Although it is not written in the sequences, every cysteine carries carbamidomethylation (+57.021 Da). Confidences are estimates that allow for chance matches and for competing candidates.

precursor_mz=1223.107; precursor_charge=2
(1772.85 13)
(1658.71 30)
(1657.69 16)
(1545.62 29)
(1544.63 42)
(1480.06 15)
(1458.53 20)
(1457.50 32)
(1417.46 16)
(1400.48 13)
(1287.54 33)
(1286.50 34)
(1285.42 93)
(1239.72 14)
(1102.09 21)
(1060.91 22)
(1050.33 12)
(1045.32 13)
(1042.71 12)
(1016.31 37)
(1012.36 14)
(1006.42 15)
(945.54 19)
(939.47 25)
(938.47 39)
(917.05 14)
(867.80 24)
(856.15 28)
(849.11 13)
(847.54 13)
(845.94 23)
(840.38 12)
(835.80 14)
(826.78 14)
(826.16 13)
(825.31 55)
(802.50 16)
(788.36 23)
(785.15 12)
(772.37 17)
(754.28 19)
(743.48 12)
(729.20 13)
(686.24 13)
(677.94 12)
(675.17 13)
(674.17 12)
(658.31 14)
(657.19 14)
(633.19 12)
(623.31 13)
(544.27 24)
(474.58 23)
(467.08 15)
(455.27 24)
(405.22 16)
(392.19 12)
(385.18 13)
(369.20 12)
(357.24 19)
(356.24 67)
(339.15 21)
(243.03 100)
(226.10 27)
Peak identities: b2 243.03, y11 1285.42, b3 356.24, y7 825.31, y14 1544.63, y8 938.47, y11 isotope 1286.50, y13 1457.50, y14 isotope 1545.62, b2-NH3 226.10, y8 isotope 939.47, b4 455.27, b7 788.36, y20++ 1102.09, b3-NH3 339.15, y13 isotope 1458.53, b3 isotope 357.24, y15 1657.69, b6-H2O 657.19, b12-H2O 1239.72, y12 1400.48, y13++ 729.20, b10 or y19++ 1045.32, y7 isotope 826.16, b6 675.17
Candidate: NQLVGYLLSGDPSYITSYNNAR
Estimated probability: 99%
Alternative assignments: none in contention
PTMs: none; Calculated monoisotopic mass: 2444.1972 Da; Backbone bonds with an ion: 11 of 21; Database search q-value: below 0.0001; Protein match: UPF0297 protein HMPREF0389_00967 (HMPREF0389_00967, D6GQJ2); Location: 44-65; Observed mass: 2444.199 Da; Residues the ladder does not order: N1-Q2, G5-Y6, P12-Y14, T16-R22

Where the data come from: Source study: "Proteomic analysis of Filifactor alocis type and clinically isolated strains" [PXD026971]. The sample material stems from Filifactor alocis. Recorded for this sample: material: cells; medium: fastidious anaerobe agar; time: 3 days; extract: tryptic digest (PreOmics iST). Cleaved with trypsin. MS instrument: Orbitrap Fusion | fragmentation: HCD. Fragment m/z values are accurate only to about 0.5.